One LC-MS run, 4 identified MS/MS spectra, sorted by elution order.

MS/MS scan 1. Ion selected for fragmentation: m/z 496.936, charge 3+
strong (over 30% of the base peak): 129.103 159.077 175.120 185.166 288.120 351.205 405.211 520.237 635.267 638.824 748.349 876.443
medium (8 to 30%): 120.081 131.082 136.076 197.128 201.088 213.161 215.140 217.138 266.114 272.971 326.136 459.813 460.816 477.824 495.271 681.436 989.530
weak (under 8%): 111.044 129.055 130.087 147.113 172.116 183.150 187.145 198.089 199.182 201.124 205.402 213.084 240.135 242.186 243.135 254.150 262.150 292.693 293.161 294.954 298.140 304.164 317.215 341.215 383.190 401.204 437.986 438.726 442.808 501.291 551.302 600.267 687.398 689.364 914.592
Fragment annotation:
131.082: internal-SA-CO
159.077: internal-SA
175.120: y1
185.166: a2
201.088: internal-AE
213.161: b2
215.140: internal-EL-CO
242.186: internal-LK
243.135: internal-EL
288.120: internal-SAE
304.164: y2
401.204: internal-SAEL
405.211: y3
438.726: y7++
495.271: y8++
520.237: y4
635.267: y5
638.824: y11++
748.349: y6
876.443: y7
989.530: y8
Proposed sequence: LVSAELKLDDTER
Assignment confidence: firm, 99%
Modified residues: none
Molecular formula: C63H109N17O24
Neutral mass: 1487.786 Da

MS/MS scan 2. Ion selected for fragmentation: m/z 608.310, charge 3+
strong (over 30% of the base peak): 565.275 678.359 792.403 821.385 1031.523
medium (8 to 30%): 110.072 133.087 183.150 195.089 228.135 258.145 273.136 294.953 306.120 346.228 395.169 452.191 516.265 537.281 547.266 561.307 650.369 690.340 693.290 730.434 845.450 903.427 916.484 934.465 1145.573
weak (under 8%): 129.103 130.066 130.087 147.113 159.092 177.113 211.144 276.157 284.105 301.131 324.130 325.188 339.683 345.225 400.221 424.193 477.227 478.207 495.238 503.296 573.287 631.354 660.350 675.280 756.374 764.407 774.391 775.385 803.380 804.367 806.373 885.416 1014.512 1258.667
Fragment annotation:
110.072: immonium H
129.103: y1-H2O
130.087: y1-NH3
147.113: y1
183.150: internal-PI-CO
195.089: b2
211.144: internal-PI
228.135: internal-LN
258.145: y2-H2O
276.157: y2
306.120: b3-H2O
324.130: b3
325.188: internal-LNP
339.683: b7++
395.169: b4
424.193: a5
452.191: b5
516.265: y8++
537.281: a6
547.266: b6-H2O
565.275: b6
573.287: y9++
650.369: a7
660.350: b7-H2O
678.359: b7
690.340: y5
756.374: internal-PIMERE
764.407: a8
774.391: b14++
792.403: b8
803.380: y6-H2O
821.385: y6
934.465: y7
1031.523: y8
1145.573: y9
Proposed sequence: HGEAGILNPIMEREEK
Assignment confidence: firm, 99%
Modified residues: none
Molecular formula: C77H127N23O26S
Neutral mass: 1821.908 Da

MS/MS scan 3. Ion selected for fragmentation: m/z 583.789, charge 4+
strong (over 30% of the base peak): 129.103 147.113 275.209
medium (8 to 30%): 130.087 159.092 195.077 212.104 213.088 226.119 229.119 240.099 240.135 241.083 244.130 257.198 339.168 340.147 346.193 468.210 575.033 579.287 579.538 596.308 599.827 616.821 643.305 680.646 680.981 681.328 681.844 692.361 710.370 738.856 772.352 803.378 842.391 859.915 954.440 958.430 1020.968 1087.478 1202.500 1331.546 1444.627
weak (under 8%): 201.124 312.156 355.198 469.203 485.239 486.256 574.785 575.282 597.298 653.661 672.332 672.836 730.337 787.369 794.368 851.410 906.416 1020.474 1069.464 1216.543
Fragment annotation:
129.103: y1-H2O
130.087: y1-NH3
147.113: y1
159.092: immonium W
201.124: internal-EV-CO
229.119: internal-EV
240.099: b2-H2O
241.083: b2-NH3
244.130: internal-DK
257.198: y2-H2O
275.209: y2
339.168: b3-H2O
355.198: b6-H2O++
468.210: b4-H2O
486.256: internal-EVEK
579.287: prec-H2O++++
579.538: prec-NH3++++
596.308: b5-H2O
616.821: y9++
672.332: y10-H2O++
672.836: y10-H2O++ isotope
710.370: b6-NH3
730.337: y11-NH3++
738.856: y11++
794.368: y12-H2O++
803.378: y12++
842.391: b13-NH3++
851.410: y13-NH3++
859.915: y13++
906.416: b14-H2O++
954.440: b8-NH3
1020.474: b16-H2O++
1020.968: b16-NH3++
Proposed sequence: QEVEKLEDEWEREELDKK
Assignment confidence: good, 90%
Modified residues: none
Molecular formula: C100H158N26O38
Neutral mass: 2331.127 Da

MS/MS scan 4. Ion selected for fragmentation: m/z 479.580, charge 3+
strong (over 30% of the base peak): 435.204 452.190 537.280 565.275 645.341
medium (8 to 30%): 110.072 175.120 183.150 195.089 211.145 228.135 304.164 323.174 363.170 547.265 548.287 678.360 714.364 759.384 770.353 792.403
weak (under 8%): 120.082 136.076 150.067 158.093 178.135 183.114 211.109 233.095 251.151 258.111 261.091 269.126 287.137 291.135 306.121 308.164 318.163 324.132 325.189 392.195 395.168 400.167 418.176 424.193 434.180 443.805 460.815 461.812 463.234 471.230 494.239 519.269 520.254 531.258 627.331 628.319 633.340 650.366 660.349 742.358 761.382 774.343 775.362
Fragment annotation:
110.072: immonium H
158.093: y1-NH3
175.120: y1
183.150: internal-PI-CO
195.089: b2
211.145: internal-PI
228.135: internal-LN
233.095: internal-ME-CO
258.111: internal-GEA
261.091: internal-ME
287.137: y2-NH3
304.164: y2
306.121: b3-H2O
323.174: y5++
324.132: b3
325.189: internal-LNP
395.168: b4
418.176: y3-NH3
424.193: a5
434.180: b5-H2O
435.204: y3
452.190: b5
471.230: internal-PIME
531.258: y4-NH3
537.280: a6
547.265: b6-H2O
548.287: y4
565.275: b6
627.331: y5-H2O
628.319: y5-NH3
645.341: y5
650.366: a7
660.349: b7-H2O
678.360: b7
742.358: y6-NH3
759.384: y6
792.403: b8
Proposed sequence: HGEAGILNPIMER
Assignment confidence: good, 90%
Modified residues: none
Molecular formula: C61H101N19O19S
Neutral mass: 1435.718 Da

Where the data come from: Sample species: Homo sapiens. The protein sample was treated with trypsin for digestion. Precursors were fragmented using HCD.